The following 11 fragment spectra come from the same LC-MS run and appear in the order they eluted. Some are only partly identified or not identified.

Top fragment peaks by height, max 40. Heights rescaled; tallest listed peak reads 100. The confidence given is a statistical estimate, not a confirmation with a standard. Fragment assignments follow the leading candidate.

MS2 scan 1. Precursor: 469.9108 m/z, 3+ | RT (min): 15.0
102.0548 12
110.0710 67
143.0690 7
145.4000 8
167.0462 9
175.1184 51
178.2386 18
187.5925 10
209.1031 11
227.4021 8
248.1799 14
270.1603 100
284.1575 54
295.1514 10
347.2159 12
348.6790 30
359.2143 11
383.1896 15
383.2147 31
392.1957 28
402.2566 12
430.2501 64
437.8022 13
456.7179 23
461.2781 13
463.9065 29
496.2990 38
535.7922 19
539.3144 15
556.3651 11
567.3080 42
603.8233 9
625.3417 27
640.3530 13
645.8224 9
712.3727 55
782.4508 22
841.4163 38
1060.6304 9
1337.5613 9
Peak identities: y1 175.1184 | y3 383.2147 | y4 496.2990 | y5 625.3417 | y6 712.3727 | y7 841.4163 | b1 359.2143 | b2 430.2501 | b3 567.3080 | b3^2+ 284.1575 | b4^2+ 348.6790 | b5^2+ 392.1957 | b6^2+ 456.7179 | y2-NH3 295.1514 | b5-H2O^2+ 383.1896 | a2 402.2566 | a3 539.3144 | prec-H2O^3+ 463.9065 | internal AH 209.1031 | imm E 102.0548 | imm H 110.0710
Top hit: [TMT6plex]-EAHQ[Deamidated]SEIAHR
ID confidence: very high
Matched intensity: 68%
Backbone bonds with an ion: 8 of 9

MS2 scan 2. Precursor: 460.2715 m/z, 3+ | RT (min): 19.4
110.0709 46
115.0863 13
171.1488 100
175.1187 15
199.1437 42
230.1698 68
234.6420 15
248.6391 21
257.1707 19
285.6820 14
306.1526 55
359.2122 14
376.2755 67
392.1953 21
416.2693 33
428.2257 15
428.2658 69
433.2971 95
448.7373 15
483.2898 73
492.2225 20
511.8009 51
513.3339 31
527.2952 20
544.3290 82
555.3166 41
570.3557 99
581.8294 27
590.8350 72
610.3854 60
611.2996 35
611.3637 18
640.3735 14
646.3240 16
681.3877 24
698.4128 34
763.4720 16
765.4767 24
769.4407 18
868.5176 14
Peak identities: y1 376.2755 | y2 433.2971 | y3 570.3557 | y3^2+ 285.6820 | y4 698.4128 | y6 868.5176 | y7^2+ 483.2898 | y8^2+ 511.8009 | y9^2+ 555.3166 | y10^2+ 590.8350 | y11^2+ 640.3735 | b2 199.1437 | b8 681.3877 | y2-NH3 416.2693 | y10-H2O^2+ 581.8294 | a2 171.1488 | imm H 110.0709 | intact tag 230.1698
Top hit: VVASGPGLQHGK[TMT6plex]
ID confidence: very high
Matched intensity: 60%
Backbone bonds with an ion: 10 of 11

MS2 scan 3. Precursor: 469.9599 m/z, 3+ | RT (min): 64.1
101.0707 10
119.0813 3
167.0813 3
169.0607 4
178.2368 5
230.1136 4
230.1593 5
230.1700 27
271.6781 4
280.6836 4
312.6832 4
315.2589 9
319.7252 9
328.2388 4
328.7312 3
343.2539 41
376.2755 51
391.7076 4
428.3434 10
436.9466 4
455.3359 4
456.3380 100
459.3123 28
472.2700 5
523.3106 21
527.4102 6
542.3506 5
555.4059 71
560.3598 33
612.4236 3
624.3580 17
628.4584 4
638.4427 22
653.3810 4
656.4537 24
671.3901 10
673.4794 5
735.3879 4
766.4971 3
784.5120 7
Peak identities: y1 376.2755 | y2 523.3106 | y3 624.3580 | y3^2+ 312.6832 | b1 343.2539 | b2 456.3380 | b3 555.4059 | b4 656.4537 | b5 784.5120 | y2-CH4SO 459.3123 | y3-CH4SO 560.3598 | y3-CH4SO^2+ 280.6836 | y4-NH3 735.3879 | b4-H2O 638.4427 | b5-H2O 766.4971 | a1 315.2589 | a2 428.3434 | a3 527.4102 | a4 628.4584 | internal TQ 230.1136 | imm Q 101.0707 | intact tag 230.1700
Top hit: [TMT6plex]-LIVTQTM[Oxidation]K[TMT6plex]
ID confidence: very high
Matched intensity: 86%
Backbone bonds with an ion: 7 of 7

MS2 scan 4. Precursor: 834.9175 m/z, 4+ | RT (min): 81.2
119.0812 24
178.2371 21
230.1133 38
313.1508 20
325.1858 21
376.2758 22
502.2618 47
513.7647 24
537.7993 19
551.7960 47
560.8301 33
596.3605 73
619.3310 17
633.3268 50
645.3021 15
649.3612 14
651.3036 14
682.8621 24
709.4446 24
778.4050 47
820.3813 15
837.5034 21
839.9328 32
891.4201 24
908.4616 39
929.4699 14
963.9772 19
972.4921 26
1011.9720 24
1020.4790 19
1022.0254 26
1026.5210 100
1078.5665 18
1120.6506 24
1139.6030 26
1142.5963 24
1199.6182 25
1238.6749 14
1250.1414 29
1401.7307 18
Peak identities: y1 376.2758 | y3 596.3605 | y4 709.4446 | y6 837.5034 | b19^2+ 1020.4790 | b19-NH3^2+ 1011.9720 | internal AAS 230.1133 | internal APSG 313.1508
Top hit: [TMT6plex]-IDSDGGVSTN[Deamidated]HTSHAASTAPSGFAGAIGYK[TMT6plex] as its M+1 isotope
ID confidence: low

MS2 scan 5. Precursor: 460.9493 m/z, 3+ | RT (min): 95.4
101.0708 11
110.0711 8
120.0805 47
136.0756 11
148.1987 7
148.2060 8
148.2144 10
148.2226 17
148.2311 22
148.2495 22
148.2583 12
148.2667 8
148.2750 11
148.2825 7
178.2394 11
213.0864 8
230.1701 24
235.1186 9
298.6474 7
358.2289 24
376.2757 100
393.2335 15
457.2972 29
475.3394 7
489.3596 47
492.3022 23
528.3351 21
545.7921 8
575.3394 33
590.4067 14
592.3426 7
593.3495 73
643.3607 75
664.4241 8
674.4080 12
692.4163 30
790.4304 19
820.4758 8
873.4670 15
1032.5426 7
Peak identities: y1 376.2757 | y2 489.3596 | y3 590.4067 | b1 358.2289 | b2 457.2972 | b3 528.3351 | b4 643.3607 | b5 790.4304 | b6-H2O 873.4670 | imm Q 101.0708 | imm F 120.0805 | intact tag 230.1701
Top hit: [TMT6plex]-QVADFTLK[TMT6plex] as its M+1 isotope
ID confidence: very high
Matched intensity: 51%
Backbone bonds with an ion: 7 of 7

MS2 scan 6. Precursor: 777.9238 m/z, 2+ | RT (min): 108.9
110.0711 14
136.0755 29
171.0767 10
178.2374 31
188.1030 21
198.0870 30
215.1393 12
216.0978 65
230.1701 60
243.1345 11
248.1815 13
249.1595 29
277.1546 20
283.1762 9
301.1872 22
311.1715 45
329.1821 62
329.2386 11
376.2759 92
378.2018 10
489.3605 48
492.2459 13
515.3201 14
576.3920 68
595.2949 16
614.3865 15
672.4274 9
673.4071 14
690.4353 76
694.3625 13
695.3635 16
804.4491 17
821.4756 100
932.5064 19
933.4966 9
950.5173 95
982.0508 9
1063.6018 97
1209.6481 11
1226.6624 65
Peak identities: y1 376.2759 | y2 489.3605 | y3 576.3920 | y4 690.4353 | y5 821.4756 | y6 950.5173 | y7 1063.6018 | y8 1226.6624 | b2 216.0978 | b3 329.1821 | b4 492.2459 | y4-H2O 672.4274 | y4-NH3 673.4071 | y5-NH3 804.4491 | y6-H2O 932.5064 | y6-NH3 933.4966 | y8-NH3 1209.6481 | b2-H2O 198.0870 | b3-H2O 311.1715 | a2 188.1030 | a3 301.1872 | internal TL 215.1393 | internal LE 243.1345 | internal LY-CO 249.1595 | internal LY 277.1546 | internal TLY 378.2018 | imm Y 136.0755 | intact tag 230.1701
Top hit: NTLYLEMNSLK[TMT6plex]
ID confidence: very high
Matched intensity: 87%
Backbone bonds with an ion: 9 of 10

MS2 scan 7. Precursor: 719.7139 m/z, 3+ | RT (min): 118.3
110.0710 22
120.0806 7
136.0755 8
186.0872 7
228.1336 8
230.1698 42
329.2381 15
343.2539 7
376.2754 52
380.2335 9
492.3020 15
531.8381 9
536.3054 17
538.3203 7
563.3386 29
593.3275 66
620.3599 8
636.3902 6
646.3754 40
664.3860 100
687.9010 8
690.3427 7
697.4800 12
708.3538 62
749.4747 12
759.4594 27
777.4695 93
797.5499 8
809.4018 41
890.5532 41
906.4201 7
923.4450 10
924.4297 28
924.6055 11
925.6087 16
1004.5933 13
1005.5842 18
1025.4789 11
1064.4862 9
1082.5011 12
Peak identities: y1 376.2754 | y2 536.3054 | y3 593.3275 | y4 708.3538 | y5 809.4018 | y6 924.4297 | y7 1025.4789 | y8 1082.5011 | b1 329.2381 | b2 492.3020 | b3 563.3386 | b4 664.3860 | b5 777.4695 | b6 890.5532 | b7 1004.5933 | y4-H2O 690.3427 | y6-H2O 906.4201 | y8-H2O 1064.4862 | b4-H2O 646.3754 | b5-H2O 759.4594 | a4 636.3902 | a5 749.4747 | internal NA 186.0872 | internal LN 228.1336 | imm Y 136.0755 | intact tag 230.1698
Top hit: [TMT6plex]-VYATILNAGTN[Deamidated]TDGC[Carbamidomethyl]K[TMT6plex]
ID confidence: very high
Matched intensity: 84%
Backbone bonds with an ion: 15 of 15

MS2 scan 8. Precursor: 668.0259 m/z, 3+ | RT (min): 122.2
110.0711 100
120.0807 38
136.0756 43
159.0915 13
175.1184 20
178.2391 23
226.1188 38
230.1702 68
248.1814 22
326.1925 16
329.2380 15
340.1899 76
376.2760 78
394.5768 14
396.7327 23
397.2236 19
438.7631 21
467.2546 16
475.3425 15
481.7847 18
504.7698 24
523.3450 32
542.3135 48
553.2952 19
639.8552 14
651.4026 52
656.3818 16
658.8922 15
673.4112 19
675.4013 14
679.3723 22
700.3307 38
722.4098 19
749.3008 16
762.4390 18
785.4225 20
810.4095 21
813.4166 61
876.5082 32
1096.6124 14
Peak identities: y1 376.2760 | y2 523.3450 | y3 651.4026 | y5 876.5082 | y5^2+ 438.7631 | b3 700.3307 | b4 813.4166 | y4-NH3 762.4390 | a4 785.4225 | imm F 120.0807 | imm Y 136.0756 | intact tag 230.1702
Top hit: [TMT6plex]-FYC[Carbamidomethyl]LPQSPQQFK[TMT6plex] as its M+1 isotope
ID confidence: very high
Matched intensity: 42%
Backbone bonds with an ion: 6 of 11

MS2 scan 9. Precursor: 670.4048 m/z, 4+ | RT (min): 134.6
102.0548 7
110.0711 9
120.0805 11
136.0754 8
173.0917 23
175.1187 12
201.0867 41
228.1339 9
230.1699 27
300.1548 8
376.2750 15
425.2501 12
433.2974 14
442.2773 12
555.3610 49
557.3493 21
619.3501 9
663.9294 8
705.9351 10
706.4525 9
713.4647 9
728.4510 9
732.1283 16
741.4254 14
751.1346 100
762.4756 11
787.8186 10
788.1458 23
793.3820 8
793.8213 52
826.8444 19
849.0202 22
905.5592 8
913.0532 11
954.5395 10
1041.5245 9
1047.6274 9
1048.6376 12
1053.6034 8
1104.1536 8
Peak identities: y1 175.1187 | y4 442.2773 | y5 555.3610 | y7 741.4254 | y9 954.5395 | y10 1053.6034 | y11^2+ 705.9351 | y12^2+ 762.4756 | y16^3+ 732.1283 | y17^3+ 751.1346 | y18^3+ 793.8213 | y19^3+ 826.8444 | b2 201.0867 | b3 300.1548 | y4-NH3 425.2501 | a2 173.0917 | internal VQ 228.1339 | imm E 102.0548 | intact tag 230.1699
Top hit: AEVQGALEK[TMT6plex]LK[TMT6plex]VNVADLPGLR
ID confidence: very high
Matched intensity: 64%
Backbone bonds with an ion: 12 of 20

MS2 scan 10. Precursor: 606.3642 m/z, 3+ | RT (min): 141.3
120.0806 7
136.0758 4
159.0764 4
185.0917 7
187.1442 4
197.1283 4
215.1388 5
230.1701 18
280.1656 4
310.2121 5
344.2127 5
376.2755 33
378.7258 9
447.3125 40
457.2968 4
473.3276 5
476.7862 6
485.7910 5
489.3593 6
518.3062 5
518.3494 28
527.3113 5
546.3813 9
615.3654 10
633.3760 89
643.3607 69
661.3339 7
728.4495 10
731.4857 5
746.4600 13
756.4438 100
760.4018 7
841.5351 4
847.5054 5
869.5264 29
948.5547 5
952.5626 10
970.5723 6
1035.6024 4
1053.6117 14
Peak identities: y1 376.2755 | y2 447.3125 | y3 518.3494 | y4 633.3760 | y5 746.4600 | y6 847.5054 | y7 948.5547 | b1 344.2127 | b2 457.2968 | b4 643.3607 | b5 756.4438 | b6 869.5264 | b7 970.5723 | y4-H2O 615.3654 | b7-H2O 952.5626 | b8-H2O 1053.6117 | a5 728.4495 | a6 841.5351 | internal IT-CO 187.1442 | internal IT-H2O 197.1283 | internal IT 215.1388 | intact tag 230.1701
Top hit: [TMT6plex]-NLGELITTLN[Deamidated]AAK[TMT6plex]
ID confidence: very high
Matched intensity: 83%
Backbone bonds with an ion: 11 of 12

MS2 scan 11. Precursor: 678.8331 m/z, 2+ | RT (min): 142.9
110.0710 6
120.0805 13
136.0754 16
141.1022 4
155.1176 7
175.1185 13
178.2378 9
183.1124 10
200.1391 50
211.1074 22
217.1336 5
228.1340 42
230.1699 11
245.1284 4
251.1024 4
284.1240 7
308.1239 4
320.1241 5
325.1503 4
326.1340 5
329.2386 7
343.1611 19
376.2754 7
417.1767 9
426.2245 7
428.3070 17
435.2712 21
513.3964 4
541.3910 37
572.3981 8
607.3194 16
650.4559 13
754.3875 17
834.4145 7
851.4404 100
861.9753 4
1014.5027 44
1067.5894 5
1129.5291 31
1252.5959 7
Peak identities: y1 175.1185 | y3 435.2712 | y5 607.3194 | y6 754.3875 | y7 851.4404 | y7^2+ 426.2245 | y8 1014.5027 | y9 1129.5291 | b2 228.1340 | b3 343.1611 | y7-NH3 834.4145 | b2-NH3 211.1074 | b3-H2O 325.1503 | b3-NH3 326.1340 | a2 200.1391 | internal PF-CO 217.1336 | internal PF 245.1284 | internal FGD 320.1241 | internal PFGD 417.1767 | imm F 120.0805 | imm Y 136.0754
Top hit: NLDYPFGDFLR
ID confidence: very high
Matched intensity: 72%
Backbone bonds with an ion: 7 of 10

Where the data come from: The sample was prepared from Felis catus. The study profiles metabolic reprogramming in the kidneys of domestic cats with spontaneous chronic kidney disease, comparing healthy controls, early-stage (IRIS 1/2) and late-stage (IRIS 3/4) CKD. Renal cortex and medulla proteomes were measured with TMT 6-plex multiplexing, with pooled reference channels in every set, alongside serum metabolomics and tissue RNA-seq. The sample: material: kidney medulla. Proteins were subjected to digestion with trypsin. Recorded on Orbitrap Fusion Lumos.